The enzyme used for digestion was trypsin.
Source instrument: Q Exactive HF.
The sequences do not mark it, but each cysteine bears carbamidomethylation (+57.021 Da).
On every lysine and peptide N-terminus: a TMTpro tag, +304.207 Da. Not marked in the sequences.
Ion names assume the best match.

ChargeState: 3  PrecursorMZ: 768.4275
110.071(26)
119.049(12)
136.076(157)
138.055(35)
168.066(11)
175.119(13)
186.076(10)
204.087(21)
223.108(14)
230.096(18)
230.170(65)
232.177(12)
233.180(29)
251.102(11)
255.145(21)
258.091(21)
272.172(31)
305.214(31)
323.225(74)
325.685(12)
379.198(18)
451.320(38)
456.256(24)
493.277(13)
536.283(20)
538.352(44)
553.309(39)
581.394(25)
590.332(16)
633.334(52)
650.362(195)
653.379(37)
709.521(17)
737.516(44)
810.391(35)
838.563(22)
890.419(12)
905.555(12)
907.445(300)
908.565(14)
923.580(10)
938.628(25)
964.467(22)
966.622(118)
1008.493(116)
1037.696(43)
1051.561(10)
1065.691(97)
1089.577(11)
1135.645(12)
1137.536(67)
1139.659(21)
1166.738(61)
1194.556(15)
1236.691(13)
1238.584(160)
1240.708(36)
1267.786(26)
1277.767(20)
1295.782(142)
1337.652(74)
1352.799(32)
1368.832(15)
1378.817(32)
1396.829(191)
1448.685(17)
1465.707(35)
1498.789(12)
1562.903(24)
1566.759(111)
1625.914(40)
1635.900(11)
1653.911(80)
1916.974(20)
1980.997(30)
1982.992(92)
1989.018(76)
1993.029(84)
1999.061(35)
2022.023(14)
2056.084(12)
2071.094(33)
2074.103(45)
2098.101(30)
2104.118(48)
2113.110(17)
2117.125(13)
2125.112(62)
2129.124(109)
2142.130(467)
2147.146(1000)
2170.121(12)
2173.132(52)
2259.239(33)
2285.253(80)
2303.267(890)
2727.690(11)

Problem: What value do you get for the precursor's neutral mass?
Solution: It is 2302.261 Da, since (m/z − 1.00728) × 3 gives that value.

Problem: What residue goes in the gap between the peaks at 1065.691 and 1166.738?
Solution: The peaks are 101.047 apart, matching threonine (T) with residue mass 101.048.

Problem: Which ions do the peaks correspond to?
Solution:
175.119 → y1 +R
272.172 → y2 +P
456.256 → y4 +PS
553.309 → y5 +P
650.362 → y6 +P
325.685 → y6(2+)
810.391 → y7 +C
907.445 → y8 +P
1008.493 → y9 +T
1137.536 → y10 +E
1238.584 → y11 +T
1337.652 → y12 +V
1465.707 → y13 +Q
1566.759 → y14 +T
737.516 → b1 +K
838.563 → b2 +T
966.622 → b3 +Q
1065.691 → b4 +V
1166.738 → b5 +T
1295.782 → b6 +E
1396.829 → b7 +T
1653.911 → b9 +PC
255.145 → y2-17
536.283 → y5-17
633.334 → y6-17
890.419 → y8-17
1448.685 → y13-17
1277.767 → b6-18
1378.817 → b7-18
1635.900 → b9-18
709.521 → a1
938.628 → a3
1037.696 → a4
1267.786 → a6
1368.832 → a7
1625.914 → a9
2303.267 → precursor
379.198 → int(PPPS)
305.214 → cleaved tag

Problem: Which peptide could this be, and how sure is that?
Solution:
1. KTQVTETPCPPPSPR (99%)

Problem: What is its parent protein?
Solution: Kelch domain containing 4 (Klhdc4, D3ZU48), residues 139 to 153.